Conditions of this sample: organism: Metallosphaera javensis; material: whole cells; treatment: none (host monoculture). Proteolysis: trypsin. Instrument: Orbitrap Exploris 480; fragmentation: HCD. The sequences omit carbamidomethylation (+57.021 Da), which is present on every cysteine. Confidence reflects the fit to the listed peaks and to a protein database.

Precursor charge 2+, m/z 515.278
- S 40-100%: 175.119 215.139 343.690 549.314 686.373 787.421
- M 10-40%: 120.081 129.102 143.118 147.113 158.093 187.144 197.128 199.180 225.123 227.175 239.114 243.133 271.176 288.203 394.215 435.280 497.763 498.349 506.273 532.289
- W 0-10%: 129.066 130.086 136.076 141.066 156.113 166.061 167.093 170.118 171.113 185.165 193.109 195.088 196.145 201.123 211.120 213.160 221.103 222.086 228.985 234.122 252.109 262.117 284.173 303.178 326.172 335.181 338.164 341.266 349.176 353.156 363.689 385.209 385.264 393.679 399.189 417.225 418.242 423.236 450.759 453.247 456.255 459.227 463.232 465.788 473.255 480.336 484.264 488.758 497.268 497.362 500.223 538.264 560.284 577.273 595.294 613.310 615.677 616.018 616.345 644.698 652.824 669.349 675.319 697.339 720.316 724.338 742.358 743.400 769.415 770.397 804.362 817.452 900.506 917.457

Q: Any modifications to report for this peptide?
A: Modifications to report: none.

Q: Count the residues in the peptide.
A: It contains 8 residues.

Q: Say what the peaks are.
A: 120.08 [imm F] | 158.09 [y1-NH3] | 175.12 [y1] | 211.12 [int TH-CO] | 215.14 [a2] | 221.10 [int TH-H2O] | 225.12 [b2-H2O] | 234.12 [int NF-CO] | 239.11 [int TH] | 243.13 [b2] | 252.11 [int HN] | 262.12 [int NF] | 271.18 [y2-NH3] | 288.20 [y2] | 326.17 [b3-H2O] | 335.18 [y5-NH3++] | 343.69 [y5++] | 353.16 [int THN] | 385.21 [y6-H2O++] | 394.22 [y6++] | 418.24 [y3-NH3] | 450.76 [y7++] | 463.23 [b4-H2O] | 500.22 [int THNF] | 506.27 [precursor-H2O++] | 532.29 [y4-NH3] | 549.31 [y4] | 577.27 [b5-H2O] | 669.35 [y5-NH3] | 686.37 [y5] | 724.34 [b6-H2O] | 742.36 [b6] | 769.42 [y6-H2O] | 770.40 [y6-NH3] | 787.42 [y6] | 900.51 [y7]

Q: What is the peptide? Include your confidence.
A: ELTHNFIR - 99%
Likely co-fragmented peptide: LLEHDFTR, 2+, precursor 515.77. Ions: 227.18 [b2] | 423.24 [y3] | 538.26 [y4] | 675.32 [y5] | 804.36 [y6]